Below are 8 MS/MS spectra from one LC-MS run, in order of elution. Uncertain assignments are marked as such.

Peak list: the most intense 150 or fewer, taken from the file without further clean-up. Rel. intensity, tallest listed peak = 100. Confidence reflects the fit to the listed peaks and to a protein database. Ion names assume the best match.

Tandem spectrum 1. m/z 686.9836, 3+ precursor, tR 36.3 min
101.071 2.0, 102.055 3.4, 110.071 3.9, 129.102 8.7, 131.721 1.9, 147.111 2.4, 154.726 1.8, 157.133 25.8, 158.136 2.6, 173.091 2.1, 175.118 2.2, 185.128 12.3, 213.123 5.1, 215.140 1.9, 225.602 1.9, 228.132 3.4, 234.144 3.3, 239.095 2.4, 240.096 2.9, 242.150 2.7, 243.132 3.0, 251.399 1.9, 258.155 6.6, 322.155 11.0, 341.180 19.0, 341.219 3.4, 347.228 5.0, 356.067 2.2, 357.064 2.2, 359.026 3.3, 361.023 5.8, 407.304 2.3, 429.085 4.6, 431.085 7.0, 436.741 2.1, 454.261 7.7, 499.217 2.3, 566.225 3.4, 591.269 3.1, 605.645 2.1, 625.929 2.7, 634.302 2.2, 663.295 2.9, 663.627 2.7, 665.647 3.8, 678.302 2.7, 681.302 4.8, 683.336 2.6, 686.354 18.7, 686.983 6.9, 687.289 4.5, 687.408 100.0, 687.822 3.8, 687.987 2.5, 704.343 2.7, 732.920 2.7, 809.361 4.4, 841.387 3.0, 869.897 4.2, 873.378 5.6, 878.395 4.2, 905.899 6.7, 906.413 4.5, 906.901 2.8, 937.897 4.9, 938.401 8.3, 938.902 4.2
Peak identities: 101.07: Imm-Q; 102.06: Imm-E; 110.07: Imm-H; 157.13: a2; 158.14: a2 13C; 175.12: y1; 185.13: b2; 258.16: y2-64; 322.16: y2; 566.23: y4; 591.27: b10^2; 665.65: precursor-64^3; 681.30: precursor-17^3; 686.98: precursor^3; 841.39: y14-64^2; 873.38: y14^2; 878.40: y7; 937.90: y15^2; 938.40: y15^2 13C; 938.90: y15^2 13C2
Possible peptides: {"ALEEETKNHEAQIQ[Deamidated]DM[Oxidation]R": "55%", "none of these": "45%"}

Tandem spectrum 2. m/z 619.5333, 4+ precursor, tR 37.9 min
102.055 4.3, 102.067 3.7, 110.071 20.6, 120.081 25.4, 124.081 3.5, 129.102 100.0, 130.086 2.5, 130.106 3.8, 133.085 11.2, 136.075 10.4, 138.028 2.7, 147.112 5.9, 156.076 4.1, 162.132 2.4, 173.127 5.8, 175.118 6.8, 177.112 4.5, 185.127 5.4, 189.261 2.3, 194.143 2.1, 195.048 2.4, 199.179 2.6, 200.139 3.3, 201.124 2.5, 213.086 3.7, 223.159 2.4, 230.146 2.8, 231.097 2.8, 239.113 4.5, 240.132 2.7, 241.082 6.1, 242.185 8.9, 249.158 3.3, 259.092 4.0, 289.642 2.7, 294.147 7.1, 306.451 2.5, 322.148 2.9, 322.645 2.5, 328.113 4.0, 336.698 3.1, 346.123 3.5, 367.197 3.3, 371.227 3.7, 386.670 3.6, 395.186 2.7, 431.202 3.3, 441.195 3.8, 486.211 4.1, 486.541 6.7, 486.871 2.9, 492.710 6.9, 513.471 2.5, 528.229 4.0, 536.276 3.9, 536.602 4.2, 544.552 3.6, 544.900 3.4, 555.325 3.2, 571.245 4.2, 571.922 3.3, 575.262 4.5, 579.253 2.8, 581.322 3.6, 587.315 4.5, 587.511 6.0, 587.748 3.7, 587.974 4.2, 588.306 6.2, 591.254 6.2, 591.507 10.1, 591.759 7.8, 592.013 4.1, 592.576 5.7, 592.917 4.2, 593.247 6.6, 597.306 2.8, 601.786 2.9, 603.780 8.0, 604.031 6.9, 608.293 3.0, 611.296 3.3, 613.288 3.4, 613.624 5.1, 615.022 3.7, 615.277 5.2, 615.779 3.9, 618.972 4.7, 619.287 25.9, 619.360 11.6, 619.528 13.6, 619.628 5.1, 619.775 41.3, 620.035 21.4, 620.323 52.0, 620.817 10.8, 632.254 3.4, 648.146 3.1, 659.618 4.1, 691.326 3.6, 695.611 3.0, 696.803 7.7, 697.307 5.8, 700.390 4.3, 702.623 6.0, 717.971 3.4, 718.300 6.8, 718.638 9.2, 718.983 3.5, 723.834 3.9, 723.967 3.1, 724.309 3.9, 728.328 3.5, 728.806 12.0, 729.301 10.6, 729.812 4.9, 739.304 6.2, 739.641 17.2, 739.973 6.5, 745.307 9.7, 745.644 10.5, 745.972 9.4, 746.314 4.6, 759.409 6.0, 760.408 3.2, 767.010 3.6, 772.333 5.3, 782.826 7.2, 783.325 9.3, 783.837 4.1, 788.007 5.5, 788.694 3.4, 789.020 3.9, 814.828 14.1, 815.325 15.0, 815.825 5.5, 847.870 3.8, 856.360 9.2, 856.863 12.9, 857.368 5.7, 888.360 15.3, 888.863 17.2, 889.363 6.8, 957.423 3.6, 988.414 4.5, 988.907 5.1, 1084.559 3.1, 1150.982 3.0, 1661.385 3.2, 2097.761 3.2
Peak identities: 102.06: Imm-E; 110.07: Imm-H; 120.08: Imm-F; 129.10: y1-18; 130.09: y1-17; 130.11: y1-18 13C; 147.11: y1; 177.11: b3-18^2; 242.19: b2; 294.15: y2; 322.15: y5-18^2; 328.11: internal EQ[Deamidated]S-18; 346.12: internal EQ[Deamidated]S; 371.23: b3; 386.67: y6-18^2; 431.20: y3; 486.21: y11^3; 486.54: y11^3 13C; 486.87: y11^3 13C2; 591.25: y19^4; 591.51: y19^4 13C; 591.76: y19^4 13C2; 592.01: y19^4 13C3; 592.58: y14^3; 615.02: precursor-18^4; 615.28: precursor-17^4; 619.53: precursor^4; 696.80: y11-64^2; 697.31: y11-64^2 13C; 700.39: b6; 728.81: y11^2; 745.31: y18^3; 745.64: y18^3 13C; 745.97: y18^3 13C2; 772.33: y6-18; 782.83: y13-64^2; 783.33: y13-64^2 13C; 788.01: y19^3; 814.83: y13^2; 815.33: y13^2 13C; 815.83: y13^2 13C2; 856.36: y14-64^2; 856.86: y14-64^2 13C; 857.37: y14-64^2 13C2; 888.36: y14^2; 888.86: y14^2 13C; 889.36: y14^2 13C2; 988.41: y16^2; 988.91: y16^2 13C
Possible peptides: {"LKEQ[Deamidated]SIFGDHRDEEEETHM[Oxidation]K": "85%", "LKEQSIFGDHRDEEEETHM[Oxidation]K at M+1": "10%"}
Either deamidation, or the instrument picked a heavier isotope.
Chemical formula: C103H159N29O40S | Calculated mass: 2474.1020 Da | Matched intensity: 45%

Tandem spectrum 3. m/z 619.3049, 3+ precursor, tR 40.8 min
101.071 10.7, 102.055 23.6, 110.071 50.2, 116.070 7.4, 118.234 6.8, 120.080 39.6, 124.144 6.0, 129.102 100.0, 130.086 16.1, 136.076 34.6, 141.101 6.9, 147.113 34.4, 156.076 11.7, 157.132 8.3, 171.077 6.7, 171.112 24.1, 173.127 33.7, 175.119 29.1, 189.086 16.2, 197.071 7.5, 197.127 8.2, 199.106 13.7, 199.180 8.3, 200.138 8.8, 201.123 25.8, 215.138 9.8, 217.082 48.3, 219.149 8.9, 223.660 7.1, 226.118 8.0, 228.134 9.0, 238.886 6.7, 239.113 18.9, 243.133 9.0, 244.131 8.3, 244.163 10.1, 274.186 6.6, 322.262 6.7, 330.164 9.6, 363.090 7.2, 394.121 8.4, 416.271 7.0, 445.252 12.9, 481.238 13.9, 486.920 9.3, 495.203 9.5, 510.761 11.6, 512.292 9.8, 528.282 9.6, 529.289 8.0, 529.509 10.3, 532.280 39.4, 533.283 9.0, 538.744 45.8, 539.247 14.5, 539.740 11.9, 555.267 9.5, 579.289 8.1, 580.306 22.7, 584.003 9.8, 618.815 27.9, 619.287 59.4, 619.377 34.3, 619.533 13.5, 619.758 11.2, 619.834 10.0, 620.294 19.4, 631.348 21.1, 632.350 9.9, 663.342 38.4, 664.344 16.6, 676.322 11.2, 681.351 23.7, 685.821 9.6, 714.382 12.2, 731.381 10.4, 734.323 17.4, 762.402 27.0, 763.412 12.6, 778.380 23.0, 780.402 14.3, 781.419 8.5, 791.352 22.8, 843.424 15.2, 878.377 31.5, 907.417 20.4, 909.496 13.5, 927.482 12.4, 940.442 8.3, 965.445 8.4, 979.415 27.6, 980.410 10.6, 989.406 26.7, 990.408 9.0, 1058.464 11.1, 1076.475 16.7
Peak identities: 101.07: Imm-Q; 102.06: Imm-E; 110.07: Imm-H; 129.10: y1-18; 130.09: y1-17; 147.11: y1; 239.11: b2; 244.13: y4-17^2; 330.16: internal EVT; 481.24: b4; 538.74: y10^2; 539.25: y10^2 13C; 580.31: b5; 663.34: b6-18; 664.34: b6-18 13C; 676.32: y6; 681.35: b6; 762.40: b7-18; 763.41: b7-18 13C; 791.35: y7; 878.38: y8; 979.42: y9; 980.41: y9 13C; 1058.46: y10-18; 1076.48: y10
Possible peptides: {"THIEVTVPTSN[Deamidated]GDQTQK": "95%"}
Chemical formula: C77H126N22O31 | Calculated mass: 1854.8959 Da | Matched intensity: 37%

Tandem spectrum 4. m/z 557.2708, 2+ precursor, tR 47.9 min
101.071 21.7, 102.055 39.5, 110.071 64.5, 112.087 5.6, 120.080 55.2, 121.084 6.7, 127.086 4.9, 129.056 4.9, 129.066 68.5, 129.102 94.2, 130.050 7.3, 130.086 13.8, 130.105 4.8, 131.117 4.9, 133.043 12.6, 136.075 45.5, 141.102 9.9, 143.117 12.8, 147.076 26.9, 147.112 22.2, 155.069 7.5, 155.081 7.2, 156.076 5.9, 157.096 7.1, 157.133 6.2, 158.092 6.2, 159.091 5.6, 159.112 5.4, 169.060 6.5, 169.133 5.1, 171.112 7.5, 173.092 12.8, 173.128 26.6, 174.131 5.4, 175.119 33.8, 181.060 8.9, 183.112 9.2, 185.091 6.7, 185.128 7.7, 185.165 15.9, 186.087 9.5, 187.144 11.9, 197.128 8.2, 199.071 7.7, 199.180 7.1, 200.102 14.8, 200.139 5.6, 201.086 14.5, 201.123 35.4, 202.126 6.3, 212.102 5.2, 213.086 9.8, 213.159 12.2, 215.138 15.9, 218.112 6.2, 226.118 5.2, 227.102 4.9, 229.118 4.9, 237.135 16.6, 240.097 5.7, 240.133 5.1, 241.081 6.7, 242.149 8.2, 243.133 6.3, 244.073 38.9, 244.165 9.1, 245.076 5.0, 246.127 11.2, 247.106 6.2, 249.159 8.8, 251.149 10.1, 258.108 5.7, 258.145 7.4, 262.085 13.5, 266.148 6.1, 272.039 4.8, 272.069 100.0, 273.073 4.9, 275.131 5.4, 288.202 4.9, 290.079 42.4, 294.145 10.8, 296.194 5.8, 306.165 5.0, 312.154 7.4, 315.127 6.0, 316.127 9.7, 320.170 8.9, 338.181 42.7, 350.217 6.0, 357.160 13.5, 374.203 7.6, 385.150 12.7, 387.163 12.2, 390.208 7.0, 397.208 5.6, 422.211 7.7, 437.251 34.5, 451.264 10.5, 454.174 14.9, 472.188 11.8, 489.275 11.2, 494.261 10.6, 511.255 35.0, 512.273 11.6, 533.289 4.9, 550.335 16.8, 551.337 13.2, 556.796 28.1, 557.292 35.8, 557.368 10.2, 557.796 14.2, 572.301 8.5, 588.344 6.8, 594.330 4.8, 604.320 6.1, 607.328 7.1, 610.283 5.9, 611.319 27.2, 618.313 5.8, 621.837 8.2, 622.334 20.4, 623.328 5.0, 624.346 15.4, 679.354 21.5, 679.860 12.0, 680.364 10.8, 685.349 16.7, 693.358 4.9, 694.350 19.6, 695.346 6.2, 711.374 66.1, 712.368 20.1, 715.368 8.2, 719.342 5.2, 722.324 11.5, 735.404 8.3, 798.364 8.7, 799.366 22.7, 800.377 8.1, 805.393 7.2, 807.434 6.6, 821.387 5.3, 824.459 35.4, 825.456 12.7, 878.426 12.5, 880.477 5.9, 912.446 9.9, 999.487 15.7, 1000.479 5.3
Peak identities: 101.07: Imm-Q; 102.06: a1; 110.07: Imm-H; 133.04: Imm-C(cam); 200.10: y2-18; 201.09: y2-17; 218.11: y2; 258.11: y3-17; 262.09: a2; 272.07: b2-18; 273.07: b2-18 13C; 275.13: y3; 290.08: b2; 320.17: internal SIH-18; 338.18: internal SIH; 350.22: internal IHV; 374.20: y4; 385.15: b3-18; 422.21: internal HVGQ; 437.25: internal SIHV; 451.26: internal ISIH; 472.19: b4-18; 511.26: y5; 624.35: y6; 693.36: y7-18; 694.35: y7-17; 711.37: y7; 722.32: b6-18; 807.43: y8-17; 821.39: b7-18; 824.46: y8; 825.46: y8 13C; 878.43: b8-18
Possible peptides: {"EC[Carbamidomethyl]ISIHVGQA": "99%"}
Chemical formula: C46H76N14O16S | Calculated mass: 1112.5284 Da | Matched intensity: 33% | Termini: one end was not made by the enzyme

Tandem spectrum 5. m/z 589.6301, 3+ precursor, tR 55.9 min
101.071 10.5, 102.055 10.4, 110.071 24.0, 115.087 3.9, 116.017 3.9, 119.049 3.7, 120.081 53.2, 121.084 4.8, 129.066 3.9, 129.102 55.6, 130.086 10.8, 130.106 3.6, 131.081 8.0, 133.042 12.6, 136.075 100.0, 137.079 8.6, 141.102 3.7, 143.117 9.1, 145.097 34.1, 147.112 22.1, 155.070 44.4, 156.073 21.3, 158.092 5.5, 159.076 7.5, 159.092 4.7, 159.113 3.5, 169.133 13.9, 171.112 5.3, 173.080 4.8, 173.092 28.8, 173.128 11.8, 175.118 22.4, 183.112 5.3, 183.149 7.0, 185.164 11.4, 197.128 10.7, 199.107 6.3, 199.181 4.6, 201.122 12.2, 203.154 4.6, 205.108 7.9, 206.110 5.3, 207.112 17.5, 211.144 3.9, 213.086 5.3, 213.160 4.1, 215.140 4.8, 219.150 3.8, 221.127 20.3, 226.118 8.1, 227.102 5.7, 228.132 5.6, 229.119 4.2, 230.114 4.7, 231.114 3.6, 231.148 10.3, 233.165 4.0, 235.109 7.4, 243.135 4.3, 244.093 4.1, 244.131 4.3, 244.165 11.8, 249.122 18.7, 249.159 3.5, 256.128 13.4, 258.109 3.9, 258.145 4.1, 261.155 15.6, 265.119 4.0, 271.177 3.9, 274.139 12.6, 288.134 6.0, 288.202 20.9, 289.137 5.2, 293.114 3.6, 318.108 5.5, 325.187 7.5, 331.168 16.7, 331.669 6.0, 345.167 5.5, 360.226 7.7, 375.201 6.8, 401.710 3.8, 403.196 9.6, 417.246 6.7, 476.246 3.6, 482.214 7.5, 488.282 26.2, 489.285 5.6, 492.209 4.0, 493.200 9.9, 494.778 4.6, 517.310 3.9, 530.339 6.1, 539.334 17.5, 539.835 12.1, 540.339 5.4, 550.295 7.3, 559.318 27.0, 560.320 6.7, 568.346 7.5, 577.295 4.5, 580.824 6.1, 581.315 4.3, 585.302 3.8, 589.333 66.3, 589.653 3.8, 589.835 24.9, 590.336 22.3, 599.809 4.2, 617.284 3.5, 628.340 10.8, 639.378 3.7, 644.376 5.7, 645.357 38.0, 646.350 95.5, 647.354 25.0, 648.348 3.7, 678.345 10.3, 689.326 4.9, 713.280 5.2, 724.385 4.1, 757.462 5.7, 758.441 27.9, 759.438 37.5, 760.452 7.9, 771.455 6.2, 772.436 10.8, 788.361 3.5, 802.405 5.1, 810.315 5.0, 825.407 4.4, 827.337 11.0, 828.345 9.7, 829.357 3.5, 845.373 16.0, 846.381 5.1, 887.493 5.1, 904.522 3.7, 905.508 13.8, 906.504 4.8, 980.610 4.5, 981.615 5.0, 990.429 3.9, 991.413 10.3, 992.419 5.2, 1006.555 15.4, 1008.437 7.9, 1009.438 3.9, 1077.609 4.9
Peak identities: 102.06: Imm-E; 129.10: y1-18; 130.09: y1-17; 130.11: y1-18 13C; 131.08: y2^2; 133.04: Imm-C(cam); 147.11: y1; 244.13: y2-17; 261.16: y2; 345.17: b6^2; 401.71: b7^2; 417.25: y4; 689.33: b6; 802.41: b7
Possible peptides: {"KM[Oxidation]LGNEIC[Carbamidomethyl]LC[Carbamidomethyl]IVGNK at M+2": "40%", "none of these": "60%"}

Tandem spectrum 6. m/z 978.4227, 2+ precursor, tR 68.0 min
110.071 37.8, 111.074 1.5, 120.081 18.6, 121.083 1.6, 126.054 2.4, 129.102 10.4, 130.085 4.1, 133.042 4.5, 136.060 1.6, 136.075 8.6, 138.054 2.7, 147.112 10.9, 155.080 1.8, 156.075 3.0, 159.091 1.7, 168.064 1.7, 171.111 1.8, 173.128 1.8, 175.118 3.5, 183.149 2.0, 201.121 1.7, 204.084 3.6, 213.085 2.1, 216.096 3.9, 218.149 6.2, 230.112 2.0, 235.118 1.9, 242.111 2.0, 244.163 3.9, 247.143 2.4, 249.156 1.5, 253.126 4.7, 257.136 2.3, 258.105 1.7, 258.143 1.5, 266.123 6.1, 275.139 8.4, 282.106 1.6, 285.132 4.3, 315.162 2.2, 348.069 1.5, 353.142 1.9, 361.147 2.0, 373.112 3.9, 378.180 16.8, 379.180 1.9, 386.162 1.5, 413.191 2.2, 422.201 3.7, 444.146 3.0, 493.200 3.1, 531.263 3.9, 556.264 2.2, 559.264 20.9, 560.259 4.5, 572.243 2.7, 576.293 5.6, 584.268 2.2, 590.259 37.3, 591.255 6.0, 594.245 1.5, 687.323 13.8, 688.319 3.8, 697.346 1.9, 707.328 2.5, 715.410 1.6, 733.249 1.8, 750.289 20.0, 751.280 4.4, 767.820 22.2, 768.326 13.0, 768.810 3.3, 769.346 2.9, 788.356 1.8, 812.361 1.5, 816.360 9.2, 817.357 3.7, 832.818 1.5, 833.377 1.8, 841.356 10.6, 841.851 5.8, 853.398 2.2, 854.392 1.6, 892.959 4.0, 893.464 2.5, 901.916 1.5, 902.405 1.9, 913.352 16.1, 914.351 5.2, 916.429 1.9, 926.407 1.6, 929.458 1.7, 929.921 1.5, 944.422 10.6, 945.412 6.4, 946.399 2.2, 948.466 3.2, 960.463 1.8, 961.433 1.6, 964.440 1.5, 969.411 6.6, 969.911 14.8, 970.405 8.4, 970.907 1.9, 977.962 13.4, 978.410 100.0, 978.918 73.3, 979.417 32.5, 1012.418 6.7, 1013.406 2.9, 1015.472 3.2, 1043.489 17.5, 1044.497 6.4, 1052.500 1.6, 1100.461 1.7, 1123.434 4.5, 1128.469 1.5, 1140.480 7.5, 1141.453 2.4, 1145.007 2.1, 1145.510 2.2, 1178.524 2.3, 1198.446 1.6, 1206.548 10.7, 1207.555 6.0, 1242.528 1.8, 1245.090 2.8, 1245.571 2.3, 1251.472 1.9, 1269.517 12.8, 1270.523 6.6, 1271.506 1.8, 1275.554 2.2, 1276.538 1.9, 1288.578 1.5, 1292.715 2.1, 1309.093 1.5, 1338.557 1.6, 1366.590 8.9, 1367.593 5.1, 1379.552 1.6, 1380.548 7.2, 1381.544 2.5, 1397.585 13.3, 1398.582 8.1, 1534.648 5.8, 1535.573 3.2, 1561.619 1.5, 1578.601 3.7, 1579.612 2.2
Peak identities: 110.07: Imm-H; 111.07: Imm-H 13C; 120.08: Imm-F; 121.08: Imm-F 13C; 129.10: y1-18; 130.09: y1-17; 133.04: Imm-C(cam); 136.08: Imm-Y; 147.11: y1; 201.12: y2-17; 213.09: internal PD; 218.15: y2; 230.11: internal QE-28; 247.14: a2; 257.14: internal FH-28; 258.11: internal QE; 266.12: internal HQ; 275.14: b2; 285.13: internal FH; 361.15: y3-17; 378.18: y3; 379.18: y3 13C; 413.19: internal FHQ; 422.20: b3; 493.20: y4; 559.26: b4; 572.24: y5-18; 590.26: y5; 687.32: b5; 750.29: y6; 767.82: y12^2; 768.33: y12^2 13C; 816.36: b6; 817.36: b6 13C; 841.36: y13^2; 841.85: y13^2 13C; 913.35: y7; 914.35: y7 13C; 916.43: a7; 926.41: b7-18; 944.42: b7; 969.41: precursor-18^2; 969.91: precursor-17^2; 970.41: precursor-17^2 13C; 970.91: precursor-17^2 13C2; 1012.42: y8; 1043.49: b8; 1044.50: b8 13C; 1140.48: y9; 1206.55: b9; 1207.56: b9 13C; 1269.52: y10; 1270.52: y10 13C; 1366.59: b10; 1367.59: b10 13C; 1379.55: y11-18; 1380.55: y11-17; 1381.54: y11-17 13C; 1397.59: y11; 1398.58: y11 13C; 1534.65: y12; 1561.62: b12-17
Possible peptides: {"[Formyl]-FVFHQEQVYC[Carbamidomethyl]PDC[Carbamidomethyl]AK": "80%", "none of these": "20%"}

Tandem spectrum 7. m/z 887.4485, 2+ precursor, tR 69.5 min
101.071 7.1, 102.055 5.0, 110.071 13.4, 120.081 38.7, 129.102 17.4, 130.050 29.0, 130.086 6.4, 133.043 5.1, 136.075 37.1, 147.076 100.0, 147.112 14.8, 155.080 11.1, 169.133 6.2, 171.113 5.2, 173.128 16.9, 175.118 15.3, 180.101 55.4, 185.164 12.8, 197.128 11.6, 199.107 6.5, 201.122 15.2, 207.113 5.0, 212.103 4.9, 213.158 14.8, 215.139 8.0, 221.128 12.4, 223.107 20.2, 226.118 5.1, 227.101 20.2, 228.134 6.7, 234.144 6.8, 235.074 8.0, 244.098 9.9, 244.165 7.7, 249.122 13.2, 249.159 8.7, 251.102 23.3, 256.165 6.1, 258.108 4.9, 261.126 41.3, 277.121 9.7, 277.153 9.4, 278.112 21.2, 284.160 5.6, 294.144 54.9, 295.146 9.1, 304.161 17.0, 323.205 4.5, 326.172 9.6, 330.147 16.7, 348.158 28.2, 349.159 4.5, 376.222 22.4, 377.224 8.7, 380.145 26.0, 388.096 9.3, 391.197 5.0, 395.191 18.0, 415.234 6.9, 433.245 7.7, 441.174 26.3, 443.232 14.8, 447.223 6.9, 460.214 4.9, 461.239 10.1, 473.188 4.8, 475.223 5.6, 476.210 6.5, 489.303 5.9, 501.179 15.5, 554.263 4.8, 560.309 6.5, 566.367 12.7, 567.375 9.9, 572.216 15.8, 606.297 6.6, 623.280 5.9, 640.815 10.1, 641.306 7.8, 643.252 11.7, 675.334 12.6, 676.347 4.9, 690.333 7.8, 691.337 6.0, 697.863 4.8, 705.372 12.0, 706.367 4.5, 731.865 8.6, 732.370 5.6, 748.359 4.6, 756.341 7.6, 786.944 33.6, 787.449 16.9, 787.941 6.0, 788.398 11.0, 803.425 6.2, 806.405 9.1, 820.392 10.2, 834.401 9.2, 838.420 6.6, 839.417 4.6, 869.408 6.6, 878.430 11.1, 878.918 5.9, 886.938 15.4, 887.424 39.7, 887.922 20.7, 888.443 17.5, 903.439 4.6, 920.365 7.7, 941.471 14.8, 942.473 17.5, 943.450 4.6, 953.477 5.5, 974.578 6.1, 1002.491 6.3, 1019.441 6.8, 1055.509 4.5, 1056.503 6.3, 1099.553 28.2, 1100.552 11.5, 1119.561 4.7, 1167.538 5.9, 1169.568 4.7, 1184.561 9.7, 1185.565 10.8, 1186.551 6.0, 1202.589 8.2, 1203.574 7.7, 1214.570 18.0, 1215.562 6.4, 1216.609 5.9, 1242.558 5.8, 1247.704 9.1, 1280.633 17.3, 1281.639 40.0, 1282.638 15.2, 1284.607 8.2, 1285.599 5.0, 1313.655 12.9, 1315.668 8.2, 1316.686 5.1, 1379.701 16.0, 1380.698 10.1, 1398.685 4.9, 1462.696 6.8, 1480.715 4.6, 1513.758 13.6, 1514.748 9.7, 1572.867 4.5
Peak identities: 101.07: Imm-Q; 110.07: Imm-H; 120.08: Imm-F; 130.05: y1-17; 147.08: y1; 197.13: b2-64; 261.13: b2; 277.12: y2-17; 284.16: b3-64; 294.14: y2; 295.15: y2 13C; 330.15: b3-18; 348.16: b3; 349.16: internal PNH; 395.19: y3; 433.25: a4; 443.23: b4-18; 447.22: internal M[Oxidation]SLV; 461.24: b4; 560.31: b5; 606.30: internal PNHSGL; 640.82: b12^2; 675.33: b6; 731.87: b14-18^2; 732.37: b14-18^2 13C; 869.41: b8-17; 878.43: precursor-18^2; 878.92: precursor-17^2; 1002.49: y9; 1099.55: y10; 1100.55: y10 13C; 1167.54: b11; 1214.57: y11; 1280.63: b12; 1313.66: y12; 1379.70: b13; 1380.70: b13 13C; 1513.76: y14
Possible peptides: {"IM[Oxidation]SLVDPNHSGLVTFQ": "99%"}
Chemical formula: C78H124N20O25S | Calculated mass: 1772.8767 Da | Matched intensity: 34% | Termini: one end was not made by the enzyme

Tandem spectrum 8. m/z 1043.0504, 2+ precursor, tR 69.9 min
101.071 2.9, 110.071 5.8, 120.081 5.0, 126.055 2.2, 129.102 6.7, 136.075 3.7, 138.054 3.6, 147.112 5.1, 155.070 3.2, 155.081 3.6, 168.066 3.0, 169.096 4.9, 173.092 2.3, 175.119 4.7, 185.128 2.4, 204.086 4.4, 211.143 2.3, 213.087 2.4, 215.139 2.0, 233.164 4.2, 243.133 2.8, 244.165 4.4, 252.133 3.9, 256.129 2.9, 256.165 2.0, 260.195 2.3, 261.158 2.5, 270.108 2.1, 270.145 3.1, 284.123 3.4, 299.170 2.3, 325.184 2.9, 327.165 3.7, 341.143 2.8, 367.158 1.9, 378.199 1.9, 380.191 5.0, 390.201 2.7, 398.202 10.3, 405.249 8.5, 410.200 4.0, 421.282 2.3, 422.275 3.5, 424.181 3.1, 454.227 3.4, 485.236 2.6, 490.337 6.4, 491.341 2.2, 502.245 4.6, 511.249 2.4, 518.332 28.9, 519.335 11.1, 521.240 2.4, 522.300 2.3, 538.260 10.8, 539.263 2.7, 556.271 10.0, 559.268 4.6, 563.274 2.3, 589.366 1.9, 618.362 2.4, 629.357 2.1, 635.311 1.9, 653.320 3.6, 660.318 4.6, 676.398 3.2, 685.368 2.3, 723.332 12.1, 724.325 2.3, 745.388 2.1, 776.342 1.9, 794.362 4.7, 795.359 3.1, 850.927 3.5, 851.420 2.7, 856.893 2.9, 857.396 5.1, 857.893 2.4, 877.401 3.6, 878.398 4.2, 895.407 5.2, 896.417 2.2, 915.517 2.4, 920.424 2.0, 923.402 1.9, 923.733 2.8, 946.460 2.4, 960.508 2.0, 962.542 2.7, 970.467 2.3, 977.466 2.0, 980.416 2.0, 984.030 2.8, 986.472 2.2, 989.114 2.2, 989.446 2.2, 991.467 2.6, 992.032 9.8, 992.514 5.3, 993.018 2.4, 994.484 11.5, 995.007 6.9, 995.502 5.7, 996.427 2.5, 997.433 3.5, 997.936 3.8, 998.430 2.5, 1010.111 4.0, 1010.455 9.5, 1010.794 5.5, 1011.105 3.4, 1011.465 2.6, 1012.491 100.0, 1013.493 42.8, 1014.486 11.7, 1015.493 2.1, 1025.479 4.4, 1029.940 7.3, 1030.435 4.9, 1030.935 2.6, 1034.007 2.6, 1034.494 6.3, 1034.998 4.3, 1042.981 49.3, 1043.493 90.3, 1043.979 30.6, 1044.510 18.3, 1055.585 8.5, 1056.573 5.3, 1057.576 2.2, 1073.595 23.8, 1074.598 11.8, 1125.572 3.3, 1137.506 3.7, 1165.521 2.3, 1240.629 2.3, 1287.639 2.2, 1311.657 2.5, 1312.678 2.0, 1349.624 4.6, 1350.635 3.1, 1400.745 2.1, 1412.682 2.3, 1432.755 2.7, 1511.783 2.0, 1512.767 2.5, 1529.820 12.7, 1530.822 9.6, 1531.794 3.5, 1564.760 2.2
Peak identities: 101.07: Imm-Q; 252.13: internal PAT-18; 256.13: b3; 270.11: internal GPD; 270.15: internal PAT; 284.12: internal PDA; 299.17: a4; 327.17: b4; 341.14: internal GPDA; 398.20: internal PATQ; 405.25: internal PPPL; 410.20: b5-18; 421.28: internal PPLL; 454.23: internal PPSAT; 502.25: y5; 511.25: internal PPSATG; 518.33: internal PPPLL; 519.34: internal PPPLL 13C; 538.26: b6-18; 539.26: b6-18 13C; 556.27: b6; 559.27: y6; 635.31: b7-18; 653.32: b7; 660.32: y7; 960.51: b10; 994.48: y11-18; 1012.49: y11; 1013.49: y11 13C; 1055.59: b11-18; 1056.57: b11-17; 1057.58: b11-17 13C; 1073.60: b11; 1074.60: b11 13C; 1125.57: y12; 1432.76: y15; 1511.78: y16-18; 1529.82: y16; 1530.82: y16 13C
Possible peptides: {"ASPATQPPPLLPPSATGPDATV": "90%"}
Chemical formula: C93H149N23O31 | Calculated mass: 2084.0790 Da | Matched intensity: 40% | Termini: one end was not made by the enzyme

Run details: Origin (species): Homo sapiens. Sample conditions: material: cells; treatment: bait: FLAG-S-USP46; extract: tandem affinity purification (anti-FLAG then S-protein). Cleaved with trypsin. Peptides were fragmented with HCD and the spectra were recorded on Q Exactive.